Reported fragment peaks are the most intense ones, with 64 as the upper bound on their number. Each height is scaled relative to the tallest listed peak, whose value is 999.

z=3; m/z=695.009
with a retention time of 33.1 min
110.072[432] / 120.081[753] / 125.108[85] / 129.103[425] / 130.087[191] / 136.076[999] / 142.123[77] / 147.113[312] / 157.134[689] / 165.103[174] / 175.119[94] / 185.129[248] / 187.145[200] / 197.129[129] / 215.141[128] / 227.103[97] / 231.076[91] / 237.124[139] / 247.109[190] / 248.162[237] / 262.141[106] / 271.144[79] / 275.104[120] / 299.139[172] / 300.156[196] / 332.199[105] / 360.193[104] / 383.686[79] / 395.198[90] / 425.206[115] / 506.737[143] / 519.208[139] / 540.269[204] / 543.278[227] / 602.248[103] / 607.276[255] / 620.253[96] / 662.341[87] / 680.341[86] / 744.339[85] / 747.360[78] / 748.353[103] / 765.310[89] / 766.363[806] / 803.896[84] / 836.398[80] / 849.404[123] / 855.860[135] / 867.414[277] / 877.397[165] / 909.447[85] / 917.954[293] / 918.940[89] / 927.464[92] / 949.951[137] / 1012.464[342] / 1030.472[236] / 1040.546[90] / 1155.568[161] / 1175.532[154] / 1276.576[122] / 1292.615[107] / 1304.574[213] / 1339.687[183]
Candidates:
* ALDINERELGLDHPDTM(ox)K | 90%
Mods: oxidation on M17 | Elemental formula: C87H143N25O32S | Share of listed intensity explained: 31% | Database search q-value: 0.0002 | Neutral mass: 2082.005 Da
Ions assigned: imm H 110.072, y1-H2O 129.103, y1-NH3 130.087, y1 147.113, a2 157.134, b2 185.129, b3 300.156, y3 395.198, y5-CH4SO 543.278, y5 607.276, y6-CH4SO 680.341, y6 744.339, b15-NH3 2+ 836.398, y16-CH4SO 2+ 917.954, y16 2+ 949.951, b12 1339.687

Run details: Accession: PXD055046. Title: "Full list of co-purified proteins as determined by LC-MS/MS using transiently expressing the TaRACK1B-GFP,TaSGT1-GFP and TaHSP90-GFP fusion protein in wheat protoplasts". The biological source of the sample is Triticum aestivum. The sample: material: protoplasts; genotype: transient expression of TaSGT1-GFP; treatment: bait TaSGT1-GFP; time: 16 h after transfection; extract: immunoprecipitation eluate. Proteins were subjected to digestion with trypsin. Fragmentation mode: HCD.